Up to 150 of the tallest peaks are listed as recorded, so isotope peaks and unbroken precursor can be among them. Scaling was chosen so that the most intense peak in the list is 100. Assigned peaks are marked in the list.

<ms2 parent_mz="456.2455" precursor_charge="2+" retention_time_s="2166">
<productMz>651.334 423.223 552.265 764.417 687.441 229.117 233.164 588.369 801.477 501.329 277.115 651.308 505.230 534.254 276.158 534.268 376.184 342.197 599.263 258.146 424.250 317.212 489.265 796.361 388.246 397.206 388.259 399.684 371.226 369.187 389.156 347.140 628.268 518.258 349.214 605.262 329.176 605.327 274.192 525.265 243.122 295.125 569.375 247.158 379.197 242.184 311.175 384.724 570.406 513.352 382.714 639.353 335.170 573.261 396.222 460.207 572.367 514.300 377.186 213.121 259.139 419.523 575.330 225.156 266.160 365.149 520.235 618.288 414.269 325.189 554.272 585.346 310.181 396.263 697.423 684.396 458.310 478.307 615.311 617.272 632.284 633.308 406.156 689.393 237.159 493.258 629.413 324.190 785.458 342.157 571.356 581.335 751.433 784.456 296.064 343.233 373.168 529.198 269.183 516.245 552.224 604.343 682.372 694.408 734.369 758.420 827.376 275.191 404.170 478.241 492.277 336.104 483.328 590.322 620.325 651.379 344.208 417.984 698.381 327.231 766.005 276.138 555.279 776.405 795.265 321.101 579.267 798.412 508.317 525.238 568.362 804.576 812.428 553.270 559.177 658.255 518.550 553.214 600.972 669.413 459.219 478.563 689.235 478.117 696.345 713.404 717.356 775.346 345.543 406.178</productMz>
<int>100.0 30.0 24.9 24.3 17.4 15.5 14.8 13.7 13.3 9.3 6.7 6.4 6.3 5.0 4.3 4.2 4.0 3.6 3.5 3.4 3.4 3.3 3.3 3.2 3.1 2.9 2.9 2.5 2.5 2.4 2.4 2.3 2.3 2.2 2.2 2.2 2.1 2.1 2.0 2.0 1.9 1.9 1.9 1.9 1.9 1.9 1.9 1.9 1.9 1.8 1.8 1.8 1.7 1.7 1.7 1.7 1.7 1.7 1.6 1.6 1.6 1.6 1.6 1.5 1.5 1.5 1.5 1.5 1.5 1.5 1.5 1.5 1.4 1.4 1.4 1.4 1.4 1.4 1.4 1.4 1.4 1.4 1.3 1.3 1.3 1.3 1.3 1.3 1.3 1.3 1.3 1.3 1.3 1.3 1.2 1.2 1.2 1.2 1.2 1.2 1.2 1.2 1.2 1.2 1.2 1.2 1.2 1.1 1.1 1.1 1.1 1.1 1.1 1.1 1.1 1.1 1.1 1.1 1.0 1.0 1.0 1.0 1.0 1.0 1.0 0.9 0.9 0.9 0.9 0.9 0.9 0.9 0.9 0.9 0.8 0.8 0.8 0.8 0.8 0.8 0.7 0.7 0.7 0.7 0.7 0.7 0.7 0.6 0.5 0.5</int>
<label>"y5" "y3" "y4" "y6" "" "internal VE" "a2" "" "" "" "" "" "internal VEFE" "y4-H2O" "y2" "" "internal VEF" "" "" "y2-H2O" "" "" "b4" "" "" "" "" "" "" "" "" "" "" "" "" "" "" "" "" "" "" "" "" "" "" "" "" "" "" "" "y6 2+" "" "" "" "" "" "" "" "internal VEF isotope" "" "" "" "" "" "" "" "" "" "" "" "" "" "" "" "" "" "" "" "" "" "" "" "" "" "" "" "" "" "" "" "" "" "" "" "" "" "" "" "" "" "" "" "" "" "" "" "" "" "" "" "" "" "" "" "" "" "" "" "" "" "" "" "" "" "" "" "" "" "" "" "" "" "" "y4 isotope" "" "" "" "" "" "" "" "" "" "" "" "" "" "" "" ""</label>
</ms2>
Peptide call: FIVEFEK
Conf.: very strong, 99%
Modifications: none; Theoretical neutral mass: 910.4800 Da; Mass error: -3.9 ppm; Share of listed intensity explained: 48%; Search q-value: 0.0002; Source protein: GDP-perosamine synthase (per, Q9A9H3); Location: 37-43

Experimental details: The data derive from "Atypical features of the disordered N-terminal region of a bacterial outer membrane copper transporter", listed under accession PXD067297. The sample was obtained from Caulobacter vibrioides NA1000. Sample conditions: strain: NA1000; medium: PYE. Cleaved with trypsin. Instrument | timsTOF Pro.